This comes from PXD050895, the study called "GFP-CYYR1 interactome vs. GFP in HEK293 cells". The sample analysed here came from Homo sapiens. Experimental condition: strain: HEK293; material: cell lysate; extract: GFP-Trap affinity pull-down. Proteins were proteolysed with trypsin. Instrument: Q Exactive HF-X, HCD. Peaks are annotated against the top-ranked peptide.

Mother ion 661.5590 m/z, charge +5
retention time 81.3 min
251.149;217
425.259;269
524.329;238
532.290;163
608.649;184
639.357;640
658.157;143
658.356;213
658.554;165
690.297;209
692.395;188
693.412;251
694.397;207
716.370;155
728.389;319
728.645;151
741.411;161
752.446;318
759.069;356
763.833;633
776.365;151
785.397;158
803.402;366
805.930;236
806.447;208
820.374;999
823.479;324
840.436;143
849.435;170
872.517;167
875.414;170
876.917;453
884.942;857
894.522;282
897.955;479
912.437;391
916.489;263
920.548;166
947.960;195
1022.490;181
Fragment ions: 532.290 b5 | 658.157 prec-NH3^5 | 658.356 prec-NH3^5 iso1 | 658.554 prec-NH3^5 iso2 | 716.370 y19+++ | 741.411 y13++ | 759.069 y20+++ | 785.397 b8-H2O | 803.402 b8 | 805.930 y14++ | 872.517 y7 | 916.489 b9
Likeliest peptide: [-17.0265]-QGLLHVGDIIKEVNGHEVGNNPKELQELLK, 90%
Formula: C146H239N41O46
Calculated mass: 3302.7623 Da
Precursor mass error: -1.1 ppm
Intensity explained: 22%
Protein: Protein PALS2 (PALS2, Q9NZW5)
Location: 166-195
Stretches of unproven order: Q1-H5, V6-D8, E12-H16, V18-K23, E24-K30
Likely also present: HLAGYEQQDAHEFLIAALDVLHR, 4+, precursor 662.34. Ions: 251.149 b2 | 425.259 y3 | 524.329 y4 | 639.357 y5 | 823.479 y7